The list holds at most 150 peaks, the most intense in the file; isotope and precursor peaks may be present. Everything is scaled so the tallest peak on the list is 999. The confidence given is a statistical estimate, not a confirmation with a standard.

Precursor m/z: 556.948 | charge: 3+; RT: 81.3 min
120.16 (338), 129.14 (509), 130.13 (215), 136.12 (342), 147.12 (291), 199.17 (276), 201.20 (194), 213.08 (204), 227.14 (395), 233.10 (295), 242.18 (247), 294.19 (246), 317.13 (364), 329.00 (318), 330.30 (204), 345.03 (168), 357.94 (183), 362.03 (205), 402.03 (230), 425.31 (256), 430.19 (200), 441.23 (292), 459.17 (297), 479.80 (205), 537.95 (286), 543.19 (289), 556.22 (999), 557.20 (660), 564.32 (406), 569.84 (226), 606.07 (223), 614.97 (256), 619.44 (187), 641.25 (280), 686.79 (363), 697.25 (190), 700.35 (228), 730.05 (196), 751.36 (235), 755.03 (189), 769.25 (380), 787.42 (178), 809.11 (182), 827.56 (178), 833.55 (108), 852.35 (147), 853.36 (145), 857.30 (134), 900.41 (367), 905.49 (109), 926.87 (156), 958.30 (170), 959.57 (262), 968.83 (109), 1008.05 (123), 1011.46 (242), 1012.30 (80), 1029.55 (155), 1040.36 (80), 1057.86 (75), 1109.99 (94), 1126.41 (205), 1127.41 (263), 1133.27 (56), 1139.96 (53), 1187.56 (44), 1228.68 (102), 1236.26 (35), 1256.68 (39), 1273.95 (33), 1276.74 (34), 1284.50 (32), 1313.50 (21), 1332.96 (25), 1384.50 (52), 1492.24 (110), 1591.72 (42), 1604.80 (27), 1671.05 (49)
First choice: TSQIIPEMQEAFFK
ID confidence: high
Runners-up: none
Elemental formula: C76H117N17O23S; Explained intensity: 26%; Bond coverage: 8 of 13; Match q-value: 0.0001; Organism: Xenopus laevis; Precursor neutral mass: 1667.822 Da; Residues the ladder does not order: T1-Q3, E7-Q9, E10-A11
Peaks accounted for:
769.25 y6+ or b7+
900.41 y7+ or b8+
317.13 b3+
120.16 imm. F
441.23 y3+
147.12 y1+
543.19 b5+
641.25 y5+
614.97 b11++
294.19 y2+
1011.46 y8-H2O+ or b9-NH3+
751.36 y6-H2O+ or b7-H2O+
1126.41 y9+
430.19 b4+
1029.55 y8+
1228.68 b11+

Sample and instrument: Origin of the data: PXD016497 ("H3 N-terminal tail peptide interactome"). Sample: Xenopus laevis. Experimental condition: material: egg extract; extract: biotinylated H3.3 N-terminal tail peptide pull-down, streptavidin beads. Digested with trypsin. Mass spectrometer: Orbitrap Fusion. Fragmentation method: HCD. Fragment masses are of low resolution, good to about 0.5 m/z.